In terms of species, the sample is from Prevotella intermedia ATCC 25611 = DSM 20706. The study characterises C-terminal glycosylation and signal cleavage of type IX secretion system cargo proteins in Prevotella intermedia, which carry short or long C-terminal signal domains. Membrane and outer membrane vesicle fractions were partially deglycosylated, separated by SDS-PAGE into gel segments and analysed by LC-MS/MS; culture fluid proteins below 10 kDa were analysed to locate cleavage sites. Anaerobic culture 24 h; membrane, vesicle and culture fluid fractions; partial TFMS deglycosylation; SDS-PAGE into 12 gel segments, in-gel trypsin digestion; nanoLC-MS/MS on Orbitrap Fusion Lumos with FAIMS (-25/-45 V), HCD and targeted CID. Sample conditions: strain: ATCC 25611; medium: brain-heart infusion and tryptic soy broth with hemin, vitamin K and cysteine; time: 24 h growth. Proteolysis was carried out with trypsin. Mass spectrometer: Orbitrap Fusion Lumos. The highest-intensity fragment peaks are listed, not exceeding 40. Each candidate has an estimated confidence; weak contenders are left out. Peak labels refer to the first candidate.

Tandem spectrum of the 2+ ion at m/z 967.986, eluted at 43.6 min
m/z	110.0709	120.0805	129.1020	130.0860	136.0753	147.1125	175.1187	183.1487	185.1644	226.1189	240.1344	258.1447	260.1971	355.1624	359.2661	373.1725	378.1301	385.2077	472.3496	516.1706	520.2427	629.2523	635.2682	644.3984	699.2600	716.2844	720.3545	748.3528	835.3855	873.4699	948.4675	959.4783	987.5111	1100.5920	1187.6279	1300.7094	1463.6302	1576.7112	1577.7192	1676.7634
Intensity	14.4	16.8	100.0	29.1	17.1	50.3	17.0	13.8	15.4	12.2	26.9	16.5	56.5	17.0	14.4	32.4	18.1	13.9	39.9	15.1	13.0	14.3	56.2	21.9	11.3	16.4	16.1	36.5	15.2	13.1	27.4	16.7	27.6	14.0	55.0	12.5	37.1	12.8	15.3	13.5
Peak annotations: 147.1125 is y1 +K, 260.1971 is y2 +I, 359.2661 is y3 +V, 472.3496 is y4 +L, 644.3984 is y6 +GD, 873.4699 is y8 +ND, 987.5111 is y9 +N, 1100.5920 is y10 +I, 1187.6279 is y11 +S, 1300.7094 is y12 +I, 258.1447 is b2 +KE, 373.1725 is b3 +D, 520.2427 is b4 +F, 635.2682 is b5 +D, 748.3528 is b6 +I, 835.3855 is b7 +S, 948.4675 is b8 +I, 1463.6302 is b13, 1576.7112 is b14 +L, 129.1020 is y1-H2O, 130.0860 is y1-NH3, 240.1344 is b2-H2O, 355.1624 is b3-H2O, 720.3545 is a6, 959.4783 is precursor-NH3++, 378.1301 is internal DFD, 385.2077 is internal GDLV, 120.0805 is F immonium, 1577.7192 is b14 M+1
Peptide call: KEDFDISINNDGDLVIK 99%
Modifications: none
Elemental formula: C84H135N21O31
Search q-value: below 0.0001
Precursor neutral mass: 1933.957 Da
Order taken from the database: K1-E2, N10-D11, G12-D13